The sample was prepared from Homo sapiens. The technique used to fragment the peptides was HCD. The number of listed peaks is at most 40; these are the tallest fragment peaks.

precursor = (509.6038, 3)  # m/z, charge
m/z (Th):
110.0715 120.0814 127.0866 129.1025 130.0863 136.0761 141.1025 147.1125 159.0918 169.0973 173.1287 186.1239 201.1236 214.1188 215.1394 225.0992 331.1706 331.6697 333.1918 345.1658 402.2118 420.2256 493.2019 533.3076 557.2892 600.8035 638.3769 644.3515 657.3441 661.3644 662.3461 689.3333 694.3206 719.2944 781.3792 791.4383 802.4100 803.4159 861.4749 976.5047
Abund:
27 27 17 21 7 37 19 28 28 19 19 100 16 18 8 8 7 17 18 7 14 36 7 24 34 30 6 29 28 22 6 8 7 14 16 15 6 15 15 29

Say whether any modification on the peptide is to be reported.
No.

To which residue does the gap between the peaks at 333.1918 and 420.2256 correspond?
Between the peaks lies a gap of 87.0338, matching serine (S), for which the residue mass is 87.0320.

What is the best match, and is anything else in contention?
NVISHDSIQISWK
Certainty: almost certain, 99%

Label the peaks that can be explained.
110.0715 [immonium H], 129.1025 [y(1)-H2O], 130.0863 [y(1)-NH3], 147.1125 [y(1)], 159.0918 [immonium W], 173.1287 [IS-CO internal], 186.1239 [a(2)], 201.1236 [IS internal], 214.1188 [b(2)], 225.0992 [SH internal], 333.1918 [y(2)], 402.2118 [y(3)-H2O], 420.2256 [y(3)], 533.3076 [y(4)], 557.2892 [y(9)^2], 600.8035 [y(10)^2], 657.3441 [y(11)^2], 661.3644 [y(5)], 861.4749 [y(7)], 976.5047 [y(8)]